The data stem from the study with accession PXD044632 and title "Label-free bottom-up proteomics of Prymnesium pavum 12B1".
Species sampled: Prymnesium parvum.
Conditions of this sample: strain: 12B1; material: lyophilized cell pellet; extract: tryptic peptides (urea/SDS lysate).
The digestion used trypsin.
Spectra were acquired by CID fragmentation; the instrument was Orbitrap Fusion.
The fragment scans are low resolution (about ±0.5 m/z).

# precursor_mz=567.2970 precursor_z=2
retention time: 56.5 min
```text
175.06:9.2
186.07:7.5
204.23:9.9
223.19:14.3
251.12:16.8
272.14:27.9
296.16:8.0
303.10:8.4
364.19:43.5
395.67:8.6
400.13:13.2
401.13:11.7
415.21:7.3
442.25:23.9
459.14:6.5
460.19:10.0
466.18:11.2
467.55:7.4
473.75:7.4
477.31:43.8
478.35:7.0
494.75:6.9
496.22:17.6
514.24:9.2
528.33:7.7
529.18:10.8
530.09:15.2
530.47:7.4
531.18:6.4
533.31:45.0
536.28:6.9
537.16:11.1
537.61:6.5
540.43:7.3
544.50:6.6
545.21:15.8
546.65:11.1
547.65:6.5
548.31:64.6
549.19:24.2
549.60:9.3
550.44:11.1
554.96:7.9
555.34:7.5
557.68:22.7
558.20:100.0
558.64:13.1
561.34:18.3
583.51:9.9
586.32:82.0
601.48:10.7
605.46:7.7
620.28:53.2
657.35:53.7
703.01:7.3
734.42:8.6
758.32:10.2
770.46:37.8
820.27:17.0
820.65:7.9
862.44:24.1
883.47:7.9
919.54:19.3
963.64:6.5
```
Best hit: SYLLAGEQPR, probability 0.99
PTMs: none
Theoretical neutral mass: 1132.5877 Da
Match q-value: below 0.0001
Source protein: Uncharacterized protein (AB1Y20_014157, A0AB34IFD0)
Protein positions: 199-208
Protein's organism: Prymnesium parvum
Measured neutral mass: 1132.579 Da
Assigned peaks:
- 175.06: y1
- 223.19: a2
- 251.12: b2
- 272.14: y2
- 364.19: b3
- 400.13: y3
- 442.25: y8^2
- 459.14: b4-H2O
- 477.31: b4
- 478.35: b4 isotope
- 529.18: y4
- 548.31: b5
- 549.19: b5 isotope
- 558.20: p-H2O^2
- 586.32: y5
- 605.46: b6
- 657.35: y6
- 734.42: b7
- 770.46: y7
- 862.44: b8
- 883.47: y8